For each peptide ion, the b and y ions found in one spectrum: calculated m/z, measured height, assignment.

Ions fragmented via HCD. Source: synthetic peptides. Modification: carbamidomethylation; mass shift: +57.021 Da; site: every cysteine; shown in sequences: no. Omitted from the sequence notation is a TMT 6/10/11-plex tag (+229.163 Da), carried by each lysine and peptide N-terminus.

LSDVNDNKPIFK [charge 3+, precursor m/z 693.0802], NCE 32
343.254 20 b1
376.276 23 y1
430.286 6 b2
523.344 18 y2
545.313 40 b3
545.873 16 y5++
602.895 100 y6++
636.428 3 y3
644.382 9 b4
660.408 49 y7++
672.880 36 b8++
717.429 6 y8++
721.406 5 b9++
733.481 63 y4
758.425 6 b5
766.964 20 y9++
777.948 5 b10++
824.477 3 y10++
851.482 8 b11++
867.993 14 y11++
873.452 33 b6
987.494 4 b7

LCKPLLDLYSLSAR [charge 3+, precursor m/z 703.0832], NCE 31
175.119 17 y1
246.156 2 y2
333.188 2 y3
343.254 10 b1
430.775 37 b3++
446.272 2 y4
479.301 2 b4++
503.285 4 b2
533.304 7 y5
535.843 22 b5++
592.385 22 b6++
624.353 1 y11++
649.899 100 b7++
696.367 9 y6
706.441 23 b8++
787.973 17 b9++
802.982 7 y12++
809.452 48 y7
831.489 20 b10++
860.543 2 b3
882.998 24 y13++
888.031 6 b11++
924.479 17 y8
931.547 10 b12++
967.065 9 b13++
1037.563 11 y9
1247.699 24 y11

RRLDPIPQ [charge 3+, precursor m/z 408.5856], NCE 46
147.076 42 y1
193.639 3 b1++
244.129 42 y2
271.690 30 b2++
328.232 29 b3++
385.745 100 b4++
434.272 10 b5++
542.372 7 b2
655.456 4 b3

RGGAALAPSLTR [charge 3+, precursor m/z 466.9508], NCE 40
175.119 65 y1
193.639 6 b1++
250.661 6 b3++
276.167 11 y2
286.179 15 b4++
287.171 20 y5++
321.698 49 b5++
378.240 36 b6++
386.271 6 b1
389.251 13 y3
413.758 46 b7++
462.285 10 b8++
476.283 61 y4
500.314 5 b3
505.801 18 b9++
571.351 20 b4
573.336 100 y5
642.388 59 b5
644.373 40 y6
755.473 24 b6
757.457 10 y7
826.510 18 b7
828.494 6 y8
1010.594 3 b9
1013.574 4 y11

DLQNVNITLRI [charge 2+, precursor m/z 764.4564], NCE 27
288.203 9 y2
345.197 69 b1
458.281 32 b2
502.335 18 y4
586.340 28 b3
615.419 7 y5
698.909 100 b10++
700.383 17 b4
729.462 19 y6
799.451 30 b5
828.530 12 y7
913.494 20 b6
942.573 20 y8
1026.578 22 b7
1070.632 26 y9
1127.626 13 b8
1183.716 38 y10
1240.710 7 b9

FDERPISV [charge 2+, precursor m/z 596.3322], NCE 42
118.086 6 y1
205.118 21 y2
318.202 2 y3
377.239 24 b1
389.208 24 b4++
408.217 2 y7++
437.735 5 b5++
492.266 100 b2
494.277 9 b6++
537.793 5 b7++
571.356 12 y5
621.308 29 b3
700.399 54 y6
777.409 2 b4
815.426 6 y7

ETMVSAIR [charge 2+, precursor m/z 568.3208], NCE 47
175.119 100 y1
288.203 7 y2
359.213 29 b1
446.272 9 y4
460.260 47 b2
545.341 7 y5
591.301 69 b3
676.381 5 y6
690.369 34 b4
777.401 48 b5
848.439 6 b6

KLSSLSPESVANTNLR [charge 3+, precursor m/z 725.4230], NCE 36
175.119 27 y1
288.203 5 y2
294.218 15 b1++
350.760 14 b2++
394.276 34 b3++
402.246 5 y3
437.792 80 b4++
494.334 62 b5++
503.294 9 y4
537.850 100 b6++
550.788 12 y10++
586.376 3 b7++
587.428 13 b1
594.304 2 y11++
617.337 18 y5
650.897 31 b8++
688.374 49 y6
694.414 36 b9++
700.512 5 b2
743.948 10 b10++
779.466 11 b11++
787.442 18 y7
836.488 4 b12++
874.474 54 y8
887.012 2 b13++
944.033 1 b14++
987.660 17 b5
1000.575 7 b15++
1003.517 29 y9
1074.692 27 b6
1100.569 89 y10
1187.601 35 y11
1300.686 7 y12
1387.718 8 y13
1474.750 6 y14
1587.834 5 y15

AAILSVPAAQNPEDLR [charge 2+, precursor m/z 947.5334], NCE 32
175.119 14 y1
288.203 100 y2
301.207 27 b1
372.244 53 b2
403.230 8 y3
485.328 62 b3
555.781 1 y10++
598.413 43 b4
629.325 11 y5
685.445 53 b5
743.368 5 y6
784.513 41 b6
871.427 3 y7
942.464 3 y8
952.603 4 b8
1013.501 3 y9
1023.640 3 b9
1110.554 73 y10
1151.699 3 b10
1209.622 10 y11
1265.741 5 b11
1296.654 24 y12
1409.738 20 y13
1522.822 8 y14
1593.859 7 y15
1606.864 6 b14
1719.948 1 b15

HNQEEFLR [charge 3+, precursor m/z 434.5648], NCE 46
175.119 100 y1
184.118 23 b1++
241.140 27 b2++
282.661 3 y4++
288.203 23 y2
305.169 7 b3++
367.229 61 b1
435.271 22 y3
481.272 18 b2
564.314 14 y4
609.331 2 b3
693.357 7 y5

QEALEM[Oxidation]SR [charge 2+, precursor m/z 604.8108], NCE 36
175.119 43 y1
262.151 21 y2
358.229 38 b1
409.186 11 y3
487.271 41 b2
558.308 58 b3
651.313 2 y5
671.393 62 b4
722.350 7 y6
800.435 100 b5
851.393 11 y7
947.471 8 b6
1034.503 5 b7

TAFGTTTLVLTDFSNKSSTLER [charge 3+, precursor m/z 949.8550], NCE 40
175.119 100 y1
304.162 8 y2
331.218 78 b1
402.255 91 b2
417.246 11 y3
518.293 10 y4
549.323 59 b3
582.333 7 y8++
605.325 12 y5
606.345 54 b4
625.849 6 y9++
692.357 25 y6
699.383 50 y10++
707.393 54 b5
808.440 53 b6
863.962 7 y13++
909.488 89 b7
1022.572 58 b8
1121.640 35 b9
1122.120 8 b17++
1163.658 12 y8
1223.655 15 y20++
1234.724 15 b10
1250.690 19 y9
1397.759 41 y10
1512.786 19 y11
1613.833 29 y12
1726.917 28 y13
1825.986 16 y14